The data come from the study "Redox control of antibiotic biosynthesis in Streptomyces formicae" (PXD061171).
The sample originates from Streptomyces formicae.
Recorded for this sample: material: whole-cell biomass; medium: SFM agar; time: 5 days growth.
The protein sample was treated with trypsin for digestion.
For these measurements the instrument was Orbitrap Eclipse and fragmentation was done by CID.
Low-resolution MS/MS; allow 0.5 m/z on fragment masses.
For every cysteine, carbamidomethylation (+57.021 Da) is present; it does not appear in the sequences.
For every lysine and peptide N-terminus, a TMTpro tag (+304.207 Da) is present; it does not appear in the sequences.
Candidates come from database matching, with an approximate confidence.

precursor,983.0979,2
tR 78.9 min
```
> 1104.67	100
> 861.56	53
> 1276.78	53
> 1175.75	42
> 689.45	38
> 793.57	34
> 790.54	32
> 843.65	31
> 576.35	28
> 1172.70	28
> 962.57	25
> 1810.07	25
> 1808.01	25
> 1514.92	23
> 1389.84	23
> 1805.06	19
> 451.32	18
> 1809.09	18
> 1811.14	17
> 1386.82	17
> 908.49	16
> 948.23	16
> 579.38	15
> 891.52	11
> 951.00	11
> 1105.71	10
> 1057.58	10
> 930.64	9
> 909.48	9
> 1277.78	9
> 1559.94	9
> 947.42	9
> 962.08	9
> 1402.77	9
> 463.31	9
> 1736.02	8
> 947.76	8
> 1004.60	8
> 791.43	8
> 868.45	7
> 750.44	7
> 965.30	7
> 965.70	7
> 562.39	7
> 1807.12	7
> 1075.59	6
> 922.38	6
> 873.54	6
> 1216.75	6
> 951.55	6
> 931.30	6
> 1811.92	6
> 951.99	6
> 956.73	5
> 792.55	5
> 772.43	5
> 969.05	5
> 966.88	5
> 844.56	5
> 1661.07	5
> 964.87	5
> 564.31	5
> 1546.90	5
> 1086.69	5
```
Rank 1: TGLITAPVDTLQK
Posterior probability: 0.99
Modifications: only the fixed ones; Chemical formula: C76[13C]14H155N17[15N]4O26; Theoretical neutral mass: 1964.1803 Da; Backbone bonds with an ion: 10 of 12; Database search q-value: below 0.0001; Source protein: Regulator of the mannose operon, ManO (KY5_3191c, A0A291Q942); Residues: 214-226; Taxon: Streptomyces formicae; Observed mass: 1964.181 Da; Stretches of unproven order: P7-V8, T10-L11
Assignments: 451.32 (y1+) | 579.38 (y2+) | 793.57 (y4+) | 908.49 (y5+) | 1104.67 (y7+) | 1175.75 (y8+) | 1276.78 (y9+) | 1389.84 (y10+) | 1559.94 (y12+) | 463.31 (b2+) | 576.35 (b3+) | 689.45 (b4+) | 790.54 (b5+) | 861.56 (b6+) | 1057.58 (b8+) | 1172.70 (b9+) | 1386.82 (b11+) | 1514.92 (b12+) | 562.39 (y2-NH3+) | 891.52 (y5-NH3+) | 1086.69 (y7-H2O+) | 772.43 (b5-H2O+) | 930.64 (a7+) | 791.43 (b5+ isotope) | 909.48 (y5+ isotope) | 1105.71 (y7+ isotope) | 1277.78 (y9+ isotope)